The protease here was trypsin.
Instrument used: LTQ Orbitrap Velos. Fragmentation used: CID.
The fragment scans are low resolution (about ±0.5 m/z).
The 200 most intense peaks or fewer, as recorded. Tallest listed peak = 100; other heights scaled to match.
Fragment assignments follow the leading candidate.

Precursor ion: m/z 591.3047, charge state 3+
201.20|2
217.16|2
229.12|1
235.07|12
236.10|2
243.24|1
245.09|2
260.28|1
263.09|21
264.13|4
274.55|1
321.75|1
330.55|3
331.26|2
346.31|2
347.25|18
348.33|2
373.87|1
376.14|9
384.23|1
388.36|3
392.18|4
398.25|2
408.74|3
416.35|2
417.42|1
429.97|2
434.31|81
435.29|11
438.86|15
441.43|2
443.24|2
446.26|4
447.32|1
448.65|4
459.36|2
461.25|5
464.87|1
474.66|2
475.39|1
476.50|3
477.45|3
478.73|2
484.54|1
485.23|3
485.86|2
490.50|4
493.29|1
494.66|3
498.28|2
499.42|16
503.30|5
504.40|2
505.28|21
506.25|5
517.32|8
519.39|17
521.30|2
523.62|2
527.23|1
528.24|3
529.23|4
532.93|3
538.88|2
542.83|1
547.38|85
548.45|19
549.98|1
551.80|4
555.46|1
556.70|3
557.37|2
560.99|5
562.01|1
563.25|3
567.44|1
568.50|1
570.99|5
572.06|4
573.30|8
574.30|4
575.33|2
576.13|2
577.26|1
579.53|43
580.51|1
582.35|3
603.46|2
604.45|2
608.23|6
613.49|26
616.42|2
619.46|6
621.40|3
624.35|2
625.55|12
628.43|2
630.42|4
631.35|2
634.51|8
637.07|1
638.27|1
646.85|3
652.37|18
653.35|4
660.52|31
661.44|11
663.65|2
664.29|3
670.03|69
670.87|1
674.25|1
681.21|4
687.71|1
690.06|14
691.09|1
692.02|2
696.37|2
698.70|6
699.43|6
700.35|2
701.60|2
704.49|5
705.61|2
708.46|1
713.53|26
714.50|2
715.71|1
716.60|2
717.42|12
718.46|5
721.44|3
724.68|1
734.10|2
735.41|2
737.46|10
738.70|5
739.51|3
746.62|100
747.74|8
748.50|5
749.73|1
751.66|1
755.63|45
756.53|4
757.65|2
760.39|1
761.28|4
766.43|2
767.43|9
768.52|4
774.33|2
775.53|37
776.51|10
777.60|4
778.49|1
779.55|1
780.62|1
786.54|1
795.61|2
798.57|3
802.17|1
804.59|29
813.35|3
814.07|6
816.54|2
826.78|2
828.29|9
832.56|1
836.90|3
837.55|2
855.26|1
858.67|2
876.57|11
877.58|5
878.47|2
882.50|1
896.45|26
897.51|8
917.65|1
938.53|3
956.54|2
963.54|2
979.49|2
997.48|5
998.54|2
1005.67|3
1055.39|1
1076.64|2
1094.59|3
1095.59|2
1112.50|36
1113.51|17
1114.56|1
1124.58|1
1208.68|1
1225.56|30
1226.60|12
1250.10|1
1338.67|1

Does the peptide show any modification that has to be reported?
No modification to report.

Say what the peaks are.
- 746.62: y13-H2O++
- 547.38: y5
- 434.31: y4
- 670.03: b11++
- 755.63: y13++
- 775.53: y7
- 1112.50: b9
- 660.52: y6
- 1225.56: b10
- 804.59: b14-H2O++
- 613.49: b10++
- 713.53: b12++
- 896.45: b7
- 263.09: b2
- 505.28: b4
- 548.45: y5 isotope
- 652.37: b5
- 347.25: y3
- 1113.51: b9 isotope
- 499.42: b8++
- 438.86: y8++
- 690.06: y12-H2O++
- 1226.60: b10 isotope
- 625.55: y11-H2O++
- 876.57: y8
- 661.44: y6 isotope
- 435.29: y4 isotope
- 776.51: y7 isotope
- 376.14: b3
- 767.43: b6
- 634.51: y11++
- 897.51: b7 isotope
- 506.25: b4 isotope
- 877.58: y8 isotope
- 997.48: b8
- 503.30: y9++
- 768.52: b6 isotope
- 653.35: b5 isotope
- 388.36: y7++
- 836.90: y14++
- 1005.67: y9
- 998.54: b8 isotope

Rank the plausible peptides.
VYLEFDETDLLSSIK
ID confidence: secure, 99%
Runners-up: none

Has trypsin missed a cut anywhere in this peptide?
No missed sites.

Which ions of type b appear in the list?
b2, b3, b4, b5, b6, b7, b8, b9, b10, b11 and b12.

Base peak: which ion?
m/z 746.62: y13-H2O++, the last 13 residues (LEFDETDLLSSIK), charge 2+ after loss of water.